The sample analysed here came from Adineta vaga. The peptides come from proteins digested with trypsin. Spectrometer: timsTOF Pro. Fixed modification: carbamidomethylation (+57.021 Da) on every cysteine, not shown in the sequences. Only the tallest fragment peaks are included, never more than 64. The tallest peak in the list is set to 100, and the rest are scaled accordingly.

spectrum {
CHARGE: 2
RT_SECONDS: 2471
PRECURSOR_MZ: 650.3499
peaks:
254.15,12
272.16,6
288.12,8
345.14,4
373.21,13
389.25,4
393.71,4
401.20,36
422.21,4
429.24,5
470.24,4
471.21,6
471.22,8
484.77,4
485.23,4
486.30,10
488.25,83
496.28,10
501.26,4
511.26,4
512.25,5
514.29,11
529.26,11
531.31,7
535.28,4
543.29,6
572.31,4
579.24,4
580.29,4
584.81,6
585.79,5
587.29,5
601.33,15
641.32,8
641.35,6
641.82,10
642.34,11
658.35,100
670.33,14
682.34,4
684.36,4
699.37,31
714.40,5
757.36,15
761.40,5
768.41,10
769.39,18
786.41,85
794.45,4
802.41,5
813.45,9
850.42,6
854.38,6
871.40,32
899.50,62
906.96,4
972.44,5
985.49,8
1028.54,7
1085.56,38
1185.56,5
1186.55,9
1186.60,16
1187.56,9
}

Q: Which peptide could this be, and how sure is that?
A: {"ITGELQGLPTDR": "99%"}

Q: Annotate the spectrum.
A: b3-H2O at 254.15 | b3 at 272.16 | int TGE at 288.12 | a4 at 373.21 | y7 2+ at 393.71 | b4 at 401.20 | y4-H2O at 470.24 | y4-NH3 at 471.22 | y4 at 488.25 | b5-H2O at 496.28 | b5 at 514.29 | y10 2+ at 543.29 | y11-H2O 2+ at 584.81 | y5 at 601.33 | y6-NH3 at 641.32 | parent-H2O 2+ at 641.35 | b6 at 642.34 | y6 at 658.35 | b7-NH3 at 682.34 | b7 at 699.37 | y7-H2O at 768.41 | y7-NH3 at 769.39 | y7 at 786.41 | b8-H2O at 794.45 | y8 at 899.50 | y9 at 1028.54 | y10 at 1085.56 | y11 at 1186.60